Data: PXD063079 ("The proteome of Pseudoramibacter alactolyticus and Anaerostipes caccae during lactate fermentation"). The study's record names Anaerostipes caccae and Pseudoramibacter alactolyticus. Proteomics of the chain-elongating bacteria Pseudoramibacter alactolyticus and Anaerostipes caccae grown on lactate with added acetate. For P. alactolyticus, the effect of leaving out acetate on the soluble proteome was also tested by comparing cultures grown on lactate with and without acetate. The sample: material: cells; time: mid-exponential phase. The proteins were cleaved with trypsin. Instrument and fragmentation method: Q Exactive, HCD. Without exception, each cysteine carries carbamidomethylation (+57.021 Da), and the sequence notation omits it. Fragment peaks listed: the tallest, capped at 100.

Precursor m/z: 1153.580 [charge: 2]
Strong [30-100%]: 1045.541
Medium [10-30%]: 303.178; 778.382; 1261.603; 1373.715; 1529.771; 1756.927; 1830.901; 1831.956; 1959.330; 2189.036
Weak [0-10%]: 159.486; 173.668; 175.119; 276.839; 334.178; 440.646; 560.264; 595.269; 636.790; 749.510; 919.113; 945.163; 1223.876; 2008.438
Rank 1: GYIAAGEDGVTNIPGIFVGGDQR, probability 0.90
Mods: none; Formula: C101H156N28O34; Monoisotopic mass: 2305.1339 Da; Bond coverage: 7 of 22; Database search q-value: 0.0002; Organism: Anaerostipes caccae; Order not shown by the fragments: G1-I3, G6-V10, T11-I13, P14-I16, F17-D21
Labelled peaks: {"y_1": 175.119, "y_2": 303.178, "y_7": 778.382, "y_10": 1045.541, "y_13": 1373.715, "y_18": 1830.901, "b_3": 334.178, "b_13": 1261.603}